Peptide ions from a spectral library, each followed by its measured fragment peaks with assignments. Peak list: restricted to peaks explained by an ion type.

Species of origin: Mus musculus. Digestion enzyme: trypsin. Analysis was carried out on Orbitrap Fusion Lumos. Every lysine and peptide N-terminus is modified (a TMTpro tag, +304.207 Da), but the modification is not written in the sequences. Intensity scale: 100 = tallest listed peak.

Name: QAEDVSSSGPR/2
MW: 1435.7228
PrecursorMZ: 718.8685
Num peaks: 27
112.087 4 imm. R-NH3
158.092 4 y1-NH3
175.119 7 y1
255.145 24 y2-NH3
272.171 6 y2
305.214 13 tag ion
312.167 18 y3-NH3
329.193 7 y3
399.198 6 y4-NH3
405.278 6 a1
416.225 6 y4
433.273 29 b1
504.310 8 b2
590.289 8 y6
633.353 8 b3
671.348 7 y7-H2O
689.357 100 y7
748.379 42 b4
787.359 4 y8-NH3
804.383 22 y8
847.448 15 b5
933.426 12 y9
934.478 7 b6
1004.466 27 y10
1021.510 6 b7
1090.527 5 b8-H2O
1165.561 7 b9
ID confidence: secure, 99%